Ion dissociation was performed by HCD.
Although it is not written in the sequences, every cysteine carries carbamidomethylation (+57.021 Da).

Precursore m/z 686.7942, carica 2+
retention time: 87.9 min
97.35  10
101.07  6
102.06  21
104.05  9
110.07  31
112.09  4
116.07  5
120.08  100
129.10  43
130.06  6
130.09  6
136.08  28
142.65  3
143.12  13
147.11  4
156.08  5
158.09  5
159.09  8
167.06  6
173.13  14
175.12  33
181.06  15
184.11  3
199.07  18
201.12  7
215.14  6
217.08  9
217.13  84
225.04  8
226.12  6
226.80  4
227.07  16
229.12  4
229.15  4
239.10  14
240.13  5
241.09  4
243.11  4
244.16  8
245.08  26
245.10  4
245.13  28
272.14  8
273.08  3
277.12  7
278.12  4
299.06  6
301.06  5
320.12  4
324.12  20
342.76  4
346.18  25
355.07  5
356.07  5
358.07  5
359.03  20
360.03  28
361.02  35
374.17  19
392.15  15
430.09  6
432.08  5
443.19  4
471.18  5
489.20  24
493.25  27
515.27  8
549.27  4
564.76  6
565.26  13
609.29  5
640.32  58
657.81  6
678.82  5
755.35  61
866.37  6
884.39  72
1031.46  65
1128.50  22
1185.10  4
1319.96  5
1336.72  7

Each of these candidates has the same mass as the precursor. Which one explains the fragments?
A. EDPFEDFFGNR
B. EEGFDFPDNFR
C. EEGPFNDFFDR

A; EDPFEDFFGNR. b and y ions with a match: 11 for A, 1 for B and 1 for C.

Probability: 99%
Fragment annotation: 102.06: a1, 112.09: imm. R-NH3, 120.08: imm. F, 158.09: y1-NH3, 175.12: y1, 217.08: a2, 217.13: PF-CO internal, 227.07: b2-H2O, 245.08: b2, 245.13: PF internal, 272.14: y2-NH3, 277.12: FE internal, 324.12: b3-H2O, 346.18: y3, 374.17: PFE internal, 392.15: FED internal, 471.18: b4-H2O, 489.20: b4, 493.25: y4, 564.76: y9²⁺, 640.32: y5, 755.35: y6, 866.37: y7-H2O, 884.39: y7, 1031.46: y8, 1128.50: y9